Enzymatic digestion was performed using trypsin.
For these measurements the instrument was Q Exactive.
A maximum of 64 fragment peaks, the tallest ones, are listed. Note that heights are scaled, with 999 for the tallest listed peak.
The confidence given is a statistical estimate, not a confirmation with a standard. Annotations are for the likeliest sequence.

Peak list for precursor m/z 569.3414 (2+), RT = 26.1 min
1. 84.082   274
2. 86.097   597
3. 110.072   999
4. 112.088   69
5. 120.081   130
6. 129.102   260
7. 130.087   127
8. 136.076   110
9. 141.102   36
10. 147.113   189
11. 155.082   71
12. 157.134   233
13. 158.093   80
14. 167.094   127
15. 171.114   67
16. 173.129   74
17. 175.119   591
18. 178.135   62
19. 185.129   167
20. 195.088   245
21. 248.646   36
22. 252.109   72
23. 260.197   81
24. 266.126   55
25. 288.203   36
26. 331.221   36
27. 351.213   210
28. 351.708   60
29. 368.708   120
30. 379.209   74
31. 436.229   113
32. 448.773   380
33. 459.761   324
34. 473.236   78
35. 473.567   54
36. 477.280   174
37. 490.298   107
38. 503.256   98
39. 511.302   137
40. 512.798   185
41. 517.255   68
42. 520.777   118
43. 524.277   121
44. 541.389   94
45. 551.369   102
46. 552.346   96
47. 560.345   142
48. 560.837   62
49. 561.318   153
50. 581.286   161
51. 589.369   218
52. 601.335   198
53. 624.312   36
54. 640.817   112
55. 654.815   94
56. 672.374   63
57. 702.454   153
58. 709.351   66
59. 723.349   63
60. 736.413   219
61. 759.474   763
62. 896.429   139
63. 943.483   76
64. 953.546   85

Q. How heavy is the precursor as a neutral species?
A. 1136.668 Da; that is (m/z − 1.00728) times 2.

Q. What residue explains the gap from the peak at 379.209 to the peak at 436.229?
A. The spacing comes out at 57.020. That corresponds to glycine (G), residue mass 57.021.

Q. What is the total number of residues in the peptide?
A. The peptide is 11 residues long.

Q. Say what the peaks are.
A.
110.07,immonium H
759.47,y7
86.10,immonium L/I
175.12,y1
448.77,y8(2+)
195.09,int(GH)
157.13,a2
589.37,y5
351.21,a4
512.80,y10(2+)
477.28,y9(2+)
185.13,b2
702.45,y6
167.09,int(GH-CO)
436.23,b5
490.30,y4
953.55,y9
158.09,y1-NH3
379.21,b4
252.11,int(GHG)
112.09,immonium R-NH3
171.11,int(GI)
560.84,prec-NH3(2+)
266.13,int(AGH)
288.20,y2

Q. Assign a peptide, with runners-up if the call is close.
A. LAGHGIVTTIR [99%]

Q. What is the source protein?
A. ER-bound oxygenase mpaB/mpaB'/Rubber oxygenase catalytic domain-containing protein (FRAAL3917, Q0RIV5), residues 249 to 259.

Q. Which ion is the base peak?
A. The peak at m/z 110.072 comes from immonium H, that is, the immonium ion of histidine.

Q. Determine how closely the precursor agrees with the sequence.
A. m/z calculated: 569.3406. Resulting error: +1.5 ppm.